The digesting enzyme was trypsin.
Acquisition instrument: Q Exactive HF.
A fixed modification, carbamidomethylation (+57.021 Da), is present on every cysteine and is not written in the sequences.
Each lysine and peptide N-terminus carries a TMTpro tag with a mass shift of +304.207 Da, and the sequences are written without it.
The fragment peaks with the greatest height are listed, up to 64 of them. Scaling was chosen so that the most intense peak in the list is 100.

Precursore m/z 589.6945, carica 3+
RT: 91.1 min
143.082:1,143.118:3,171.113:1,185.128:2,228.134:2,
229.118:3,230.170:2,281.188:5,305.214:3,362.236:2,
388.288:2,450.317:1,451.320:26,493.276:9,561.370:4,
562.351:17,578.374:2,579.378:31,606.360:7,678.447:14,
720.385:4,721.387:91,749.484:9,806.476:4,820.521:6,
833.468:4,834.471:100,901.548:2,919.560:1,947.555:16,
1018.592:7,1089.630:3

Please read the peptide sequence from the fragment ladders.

The precursor has m/z 589.6945 and charge 3+, which gives a neutral mass of 1766.062 Da.

y ladder from the C-terminus, baseline water + proton = 19.018:
y1 451.320: +432.302 = K(+304.21)
y2 579.378: +128.058 = Q
y3 678.447: +99.069 = V
y4 749.484: +71.037 = A
y5 820.521: +71.037 = A
Final y -> MH+: 946.55 = an unassigned stretch

Stepping through the b ions from the N-terminus, beginning from a proton (1.007):
b1 362.236: +361.229 = G with the terminal +304.21
b2 493.276: +131.040 = M
b3 606.360: +113.084 = L/I
b4 721.387: +115.027 = D
b5 834.471: +113.084 = L/I
b6 947.555: +113.084 = L/I
b7 1018.592: +71.037 = A
b8 1089.630: +71.038 = A
Subtracting water and the last b ion from MH+: 659.43 = an unassigned stretch

Answer: the peptide is GMIDLIAAVQK, with calculated mass 1766.062 Da. The steps do not tell L from I, so the letters chosen there are not shown by the ladders.

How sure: 0.99
Peak labels:
mz,ion
143.082,internal AA
143.118,internal AV-CO
171.113,internal AV
185.128,internal IA
228.134,internal VQ
229.118,internal ID
305.214,cleaved tag
362.236,b1
451.320,y1
493.276,b2
561.370,y2-H2O
562.351,y2-NH3
579.378,y2
606.360,b3
678.447,y3
721.387,b4
749.484,y4
806.476,a5
820.521,y5
834.471,b5
919.560,a6
947.555,b6
1018.592,b7
1089.630,b8